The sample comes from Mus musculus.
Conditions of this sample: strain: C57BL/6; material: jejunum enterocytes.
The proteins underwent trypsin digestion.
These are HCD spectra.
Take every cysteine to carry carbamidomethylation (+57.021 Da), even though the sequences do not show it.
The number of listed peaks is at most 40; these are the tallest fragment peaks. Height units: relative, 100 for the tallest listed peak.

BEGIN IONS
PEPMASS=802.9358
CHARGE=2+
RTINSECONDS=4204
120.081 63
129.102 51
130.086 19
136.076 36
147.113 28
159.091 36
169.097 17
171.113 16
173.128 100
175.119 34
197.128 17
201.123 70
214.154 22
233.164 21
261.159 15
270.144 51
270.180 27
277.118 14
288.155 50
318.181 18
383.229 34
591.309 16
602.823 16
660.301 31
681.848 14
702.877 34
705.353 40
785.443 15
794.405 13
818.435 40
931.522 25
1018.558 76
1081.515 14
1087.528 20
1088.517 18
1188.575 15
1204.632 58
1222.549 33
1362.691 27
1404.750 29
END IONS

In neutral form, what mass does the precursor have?
Neutral mass: 1603.857 Da; formula: (m/z − 1.00728) × 2.

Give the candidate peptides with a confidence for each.
TVSLWSLINSNKDK
Certainty: almost certain

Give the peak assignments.
y1-H2O 129.10; y1-NH3 130.09; y1 147.11; imm(W) 159.09; a2 173.13; b2 201.12; b3-H2O 270.14; b3 288.16; b4-H2O 383.23; y5 591.31; y10 2+ 602.82; y12 2+ 702.88; y6 705.35; y7 818.44; y8 931.52; y9 1018.56; y10 1204.63; y12 1404.75

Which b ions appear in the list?
b2 and b3.

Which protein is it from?
Myotubularin (Mtm1, Q9Z2C5), residues 495 to 508.

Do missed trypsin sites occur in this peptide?
The enzyme failed to cut after K12, giving a count of 1.